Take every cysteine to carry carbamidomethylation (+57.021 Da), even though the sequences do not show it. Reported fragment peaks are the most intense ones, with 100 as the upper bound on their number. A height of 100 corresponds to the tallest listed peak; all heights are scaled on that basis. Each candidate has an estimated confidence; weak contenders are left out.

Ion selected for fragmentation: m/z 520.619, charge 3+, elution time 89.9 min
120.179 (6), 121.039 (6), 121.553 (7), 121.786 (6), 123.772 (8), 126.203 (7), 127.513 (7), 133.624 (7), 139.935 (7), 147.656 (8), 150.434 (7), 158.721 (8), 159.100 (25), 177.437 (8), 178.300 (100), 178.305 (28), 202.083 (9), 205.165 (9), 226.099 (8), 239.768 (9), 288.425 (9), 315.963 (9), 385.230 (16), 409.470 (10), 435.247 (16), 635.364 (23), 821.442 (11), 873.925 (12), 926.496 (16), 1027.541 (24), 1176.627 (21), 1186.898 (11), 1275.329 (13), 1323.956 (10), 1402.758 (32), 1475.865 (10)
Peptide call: NPRQINWTVLYR
Conf.: 99%
Close rivals: n/a
Formula: C71H110N22O18
Matched intensity: 35%
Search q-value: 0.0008
From protein: Large ribosomal subunit protein eL24 (RPL24, P83731)
Residues: 45-56
Species: Homo sapiens
Precursor neutral mass: 1558.835 Da
Peak identities:
- c11, 1402.758
- z1, 159.100
- c8, 1027.541
- z5, 635.364
- z9, 1176.627
- z3, 435.247
- c7, 926.496
- c3, 385.230
- z6, 821.442

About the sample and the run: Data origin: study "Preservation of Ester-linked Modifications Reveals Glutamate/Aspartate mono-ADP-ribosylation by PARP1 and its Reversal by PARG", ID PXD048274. Sampled organism(s): Homo sapiens. The sample: strain: U2OS; material: cells; genotype: HPF1 knockout; treatment: hydrogen peroxide; dose: 2 mM; time: 10 min; extract: nuclear soluble fraction, mono-ADP-ribose peptide enrichment. Enzyme: trypsin. The peptide ions were fragmented by ETD; the mass spectrometer was Orbitrap Fusion Lumos.